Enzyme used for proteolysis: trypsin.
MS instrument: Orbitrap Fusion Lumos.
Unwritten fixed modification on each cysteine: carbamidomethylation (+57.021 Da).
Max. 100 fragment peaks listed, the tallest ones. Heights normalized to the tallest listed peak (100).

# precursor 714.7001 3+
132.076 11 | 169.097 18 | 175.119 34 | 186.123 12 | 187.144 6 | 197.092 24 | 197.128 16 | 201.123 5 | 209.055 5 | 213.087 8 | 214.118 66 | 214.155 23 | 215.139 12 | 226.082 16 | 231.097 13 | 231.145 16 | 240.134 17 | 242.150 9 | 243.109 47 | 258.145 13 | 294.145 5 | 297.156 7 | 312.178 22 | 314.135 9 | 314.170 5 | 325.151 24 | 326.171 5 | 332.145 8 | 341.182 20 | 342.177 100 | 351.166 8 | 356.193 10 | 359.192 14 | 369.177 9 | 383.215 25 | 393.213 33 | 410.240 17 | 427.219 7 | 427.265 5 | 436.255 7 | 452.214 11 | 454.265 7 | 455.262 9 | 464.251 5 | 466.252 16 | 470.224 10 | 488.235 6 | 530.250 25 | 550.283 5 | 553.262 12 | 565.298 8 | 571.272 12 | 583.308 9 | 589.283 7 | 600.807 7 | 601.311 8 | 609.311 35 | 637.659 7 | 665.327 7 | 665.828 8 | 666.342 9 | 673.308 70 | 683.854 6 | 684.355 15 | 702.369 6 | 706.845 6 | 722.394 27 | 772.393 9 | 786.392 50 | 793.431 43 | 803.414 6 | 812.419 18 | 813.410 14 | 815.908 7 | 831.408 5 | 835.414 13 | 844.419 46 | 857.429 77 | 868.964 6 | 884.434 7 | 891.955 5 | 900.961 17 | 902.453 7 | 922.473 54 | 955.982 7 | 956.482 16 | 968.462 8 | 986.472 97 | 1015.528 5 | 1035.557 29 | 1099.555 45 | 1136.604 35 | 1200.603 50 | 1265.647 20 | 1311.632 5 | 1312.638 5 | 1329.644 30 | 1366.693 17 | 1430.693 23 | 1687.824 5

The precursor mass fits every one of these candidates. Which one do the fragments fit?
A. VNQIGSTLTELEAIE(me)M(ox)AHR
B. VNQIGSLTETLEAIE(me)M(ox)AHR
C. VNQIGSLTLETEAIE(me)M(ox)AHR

B, sequence VNQIGSLTETLEAIE(me)M(ox)AHR.

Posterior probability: 0.90
Interpreted peaks: 175.12: y1 | 312.18: y2 | 383.22: y3 | 530.25: y4 | 673.31: y5 | 786.39: y6 | 857.43: y7 | 986.47: y8 | 1099.56: y9 | 550.28: y9^2 | 1200.60: y10 | 600.81: y10^2 | 1329.64: y11 | 665.33: y11^2 | 1430.69: y12 | 772.39: y13^2 | 815.91: y14^2 | 1687.82: y15 | 844.42: y15^2 | 900.96: y16^2 | 214.12: b2 | 342.18: b3 | 455.26: b4 | 466.25: y4-CH4SO | 609.31: y5-CH4SO | 722.39: y6-CH4SO | 793.43: y7-CH4SO | 922.47: y8-CH4SO | 968.46: y8-H2O | 1035.56: y9-CH4SO | 1136.60: y10-CH4SO | 1265.65: y11-CH4SO | 1311.63: y11-H2O | 1366.69: y12-CH4SO | 706.85: y12-H2O^2 | 812.42: y15-CH4SO^2 | 835.41: y15-H2O^2 | 868.96: y16-CH4SO^2 | 891.96: y16-H2O^2 | 955.98: y17-H2O^2 | 956.48: y17-NH3^2 | 197.09: b2-NH3 | 325.15: b3-NH3 | 186.12: a2 | 427.27: a4 | 187.14: int. LT-CO | 197.13: int. LT-H2O | 201.12: int. SL | 213.09: int. TE-H2O | 214.16: int. QI-CO | 215.14: int. LT | 231.10: int. TE | 240.13: int. IGS-H2O | 242.15: int. QI | 243.11: int. NQ | 258.15: int. IGS | 314.14: int. TET-H2O | 314.17: int. LEA | 332.15: int. TET | 356.19: int. NQI | 359.19: int. GSLT | 601.31: y10^2 isotope | 665.83: y11^2 isotope | 1312.64: y11-H2O isotope